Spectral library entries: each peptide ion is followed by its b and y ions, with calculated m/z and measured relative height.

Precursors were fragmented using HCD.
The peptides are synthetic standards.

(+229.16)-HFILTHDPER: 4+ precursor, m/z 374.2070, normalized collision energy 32
175.119	31 [y1]
184.118	12 [b1++]
201.111	12 [y3++]
257.652	8 [b2++]
304.162	9 [y2]
314.194	13 [b3++]
326.862	3 [b6+++]
327.154	24 [y5++]
365.205	3 [b7+++]
367.229	66 [b1]
370.736	7 [b4++]
377.678	13 [y6++]
401.214	100 [y3]
421.260	4 [b5++]
434.220	7 [y7++]
490.762	2 [y8++]
514.298	38 [b2]
516.241	15 [y4]
627.382	20 [b3]
653.300	8 [y5]
740.466	8 [b4]
754.348	10 [y6]
841.513	3 [b5]
867.432	3 [y7]

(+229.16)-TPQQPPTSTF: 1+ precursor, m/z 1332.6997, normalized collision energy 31
331.218	20 [b1]
552.266	6 [y5]
556.329	18 [b3]
649.319	100 [y6]
684.388	67 [b4]
777.378	2 [y7]
781.441	5 [b5]
979.541	3 [b7]
1002.489	16 [y9]
1066.573	4 [b8]
1167.621	4 [b9]

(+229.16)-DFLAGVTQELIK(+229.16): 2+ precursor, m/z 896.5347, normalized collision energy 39
345.197	69 [b1]
376.276	100 [y1]
489.360	36 [y2]
492.266	65 [b2]
602.444	28 [y3]
605.350	58 [b3]
676.387	41 [b4]
731.486	16 [y4]
733.408	46 [b5]
832.477	32 [b6]
859.545	11 [y5]
933.524	12 [b7]
960.593	26 [y6]
1059.661	5 [y7]
1061.583	7 [b8]
1116.683	19 [y8]
1187.720	16 [y9]
1190.625	17 [b9]
1300.804	5 [y10]
1303.710	10 [b10]
1416.794	4 [b11]
1447.872	4 [y11]

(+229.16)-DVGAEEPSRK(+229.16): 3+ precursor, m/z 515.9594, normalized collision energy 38
345.197	20 [b1]
358.734	100 [y4++]
376.276	20 [y1]
423.256	65 [y5++]
444.266	8 [b2]
501.287	15 [b3]
523.296	3 [y7++]
551.806	12 [y8++]
572.324	31 [b4]
585.801	8 [b9++]
601.341	47 [y9++]
701.367	56 [b5]
830.409	35 [b6]

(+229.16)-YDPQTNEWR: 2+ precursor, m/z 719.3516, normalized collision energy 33
175.119	10 [y1]
361.198	26 [y2]
393.234	8 [b1]
508.260	75 [b2]
705.331	2 [y5]
733.372	6 [b4]
834.419	3 [b5]
930.443	100 [y7]
948.462	5 [b6]
1045.470	5 [y8]
1077.505	17 [b7]
1263.584	3 [b8]

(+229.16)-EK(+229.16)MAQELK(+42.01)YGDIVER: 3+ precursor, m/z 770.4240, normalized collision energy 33
175.119	47 [y1]
304.162	6 [y2]
358.739	9 [b2++]
359.213	9 [b1]
403.230	7 [y3]
424.259	19 [b3++]
459.778	26 [b4++]
511.269	4 [y8++]
516.314	67 [y4]
523.807	44 [b5++]
588.328	100 [b6++]
644.870	50 [b7++]
688.362	35 [y6]
729.923	76 [b8++]
811.455	11 [b9++]
839.966	6 [b10++]
847.511	3 [b3]
851.426	43 [y7]
897.479	39 [b11++]
918.548	5 [b4]
954.021	6 [b12++]
976.030	4 [y14++]
1003.555	3 [b13++]
1021.531	23 [y8]
1046.607	4 [b5]
1068.077	7 [b14++]
1134.615	13 [y9]
1175.649	6 [b6]
1263.658	7 [y10]
1288.734	5 [b7]
1391.717	3 [y11]
1458.839	1 [b8]
1462.754	2 [y12]

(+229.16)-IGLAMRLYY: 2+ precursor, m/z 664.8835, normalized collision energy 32
182.081	13 [y1]
343.254	57 [b1]
345.145	26 [y2]
400.276	18 [b2]
436.273	87 [b6++]
458.229	2 [y3]
492.815	26 [b7++]
513.360	31 [b3]
574.347	78 [b8++]
584.397	66 [b4]
614.330	6 [y4]
715.437	21 [b5]
745.370	8 [y5]
816.407	15 [y6]
871.539	2 [b6]
929.491	10 [y7]
986.513	100 [y8]

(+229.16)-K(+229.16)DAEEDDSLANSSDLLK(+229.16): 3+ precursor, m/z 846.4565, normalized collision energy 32
294.218	3 [b1++]
351.731	44 [b2++]
376.276	73 [y1]
387.250	5 [b3++]
451.771	14 [b4++]
489.360	50 [y2]
503.293	1 [y7++]
516.292	13 [b5++]
573.806	47 [b6++]
587.428	4 [b1]
602.444	44 [y3]
631.319	100 [b7++]
674.835	96 [b8++]
702.455	8 [b2]
717.471	16 [y4]
731.377	56 [b9++]
753.896	1 [y12++]
766.896	49 [b10++]
773.492	2 [b3]
804.503	32 [y5]
823.917	26 [b11++]
867.433	9 [b12++]
891.535	27 [y6]
910.949	2 [b13++]
968.463	15 [b14++]
1005.578	27 [y7]
1025.005	3 [b15++]
1031.577	3 [b5]
1076.615	21 [y8]
1081.547	1 [b16++]
1146.604	4 [b6]
1189.699	3 [y9]
1261.631	6 [b7]
1276.731	5 [y10]
1348.663	5 [b8]
1391.758	2 [y11]
1461.747	3 [b9]
1532.784	3 [b10]

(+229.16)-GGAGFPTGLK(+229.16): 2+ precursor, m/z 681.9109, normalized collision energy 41
287.192	12 [b1]
344.213	18 [b2]
376.276	61 [y1]
415.250	27 [b3]
472.272	75 [b4]
489.360	11 [y2]
546.381	38 [y3]
619.340	86 [b5]
647.429	15 [y4]
716.393	5 [b6]
744.482	100 [y5]
817.441	13 [b7]
874.462	21 [b8]
891.550	7 [y6]
948.572	12 [y7]
987.546	11 [b9]
1019.609	6 [y8]
1076.630	6 [y9]